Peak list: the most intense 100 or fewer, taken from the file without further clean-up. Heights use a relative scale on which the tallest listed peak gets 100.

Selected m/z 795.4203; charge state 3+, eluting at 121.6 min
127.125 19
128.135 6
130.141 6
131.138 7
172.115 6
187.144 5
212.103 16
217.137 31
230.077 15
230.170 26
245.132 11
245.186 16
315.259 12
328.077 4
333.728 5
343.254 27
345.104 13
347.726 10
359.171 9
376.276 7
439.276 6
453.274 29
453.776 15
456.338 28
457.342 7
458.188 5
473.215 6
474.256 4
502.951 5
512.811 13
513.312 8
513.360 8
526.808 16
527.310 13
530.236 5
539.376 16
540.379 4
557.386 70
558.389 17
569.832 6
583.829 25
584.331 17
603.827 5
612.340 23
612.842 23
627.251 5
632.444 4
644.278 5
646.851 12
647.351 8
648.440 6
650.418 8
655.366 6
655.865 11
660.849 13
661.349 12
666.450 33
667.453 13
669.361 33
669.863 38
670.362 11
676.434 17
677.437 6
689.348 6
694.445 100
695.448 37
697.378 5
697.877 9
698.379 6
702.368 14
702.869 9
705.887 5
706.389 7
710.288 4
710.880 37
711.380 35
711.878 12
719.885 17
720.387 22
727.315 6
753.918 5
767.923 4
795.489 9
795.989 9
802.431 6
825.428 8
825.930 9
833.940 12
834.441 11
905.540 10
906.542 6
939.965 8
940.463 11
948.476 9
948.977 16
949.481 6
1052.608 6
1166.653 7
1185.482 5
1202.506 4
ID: [TMT6plex]-IITHPNFNGNTLDNDIMLI
Probability correct: 0.99
PTMs: a TMT 6/10/11-plex tag on the N-terminus
Calculated monoisotopic mass: 2383.2409 Da
Mass error: -0.8 ppm
Matched intensity: 81%
Protein: Trypsin (P00761)
Residues: 78-96
Species: Sus scrofa
Cleavage: one end was not made by the enzyme
Residues whose order the peaks leave open: P5-N6, L12-D13, N14-D15, I16-M17
Labelled peaks:
y2 245.186
b1 343.254
b2 456.338
b3 557.386
b4 694.445
b4²⁺ 347.726
b6 905.540
b6²⁺ 453.274
b7 1052.608
b7²⁺ 526.808
b8 1166.653
b8²⁺ 583.829
b9²⁺ 612.340
b10²⁺ 669.361
b11²⁺ 719.885
b13²⁺ 833.940
b15²⁺ 948.476
b3-H2O 539.376
b4-H2O 676.434
b9-NH3²⁺ 603.827
b10-NH3²⁺ 660.849
b11-H2O²⁺ 710.880
b13-NH3²⁺ 825.428
b15-NH3²⁺ 939.965
a1 315.259
a4 666.450
internal PN 212.103
internal IM-CO 217.137
internal DN 230.077
internal IM 245.132
internal DND 345.104
internal PNF 359.171
internal LDND 458.188
internal PNFN 473.215
internal PNFNG 530.236
internal PNFNGN 644.278
tag ion 230.170
reporter ion 127.125
reporter ion 128.135
reporter ion 130.141
reporter ion 131.138
b6²⁺ iso1 453.776
b2 iso1 457.342
b7²⁺ iso1 527.310
b3-H2O iso1 540.379
b3 iso1 558.389
b8²⁺ iso1 584.331
b9²⁺ iso1 612.842
b10-NH3²⁺ iso1 661.349
a4 iso1 667.453
b10²⁺ iso1 669.863
b10²⁺ iso2 670.362
b4-H2O iso1 677.437
b4 iso1 695.448
b11-H2O²⁺ iso1 711.380
b11-H2O²⁺ iso2 711.878
b11²⁺ iso1 720.387
b13-NH3²⁺ iso1 825.930
b13²⁺ iso1 834.441
b6 iso1 906.542
b15-NH3²⁺ iso1 940.463
b15²⁺ iso1 948.977
b15²⁺ iso2 949.481

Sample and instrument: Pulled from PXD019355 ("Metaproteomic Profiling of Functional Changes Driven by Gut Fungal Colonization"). Species: Mus musculus. Sample details: material: jejunal tissue. Protease for the digest: trypsin. Which instrument and fragmentation? Orbitrap Fusion Lumos and HCD.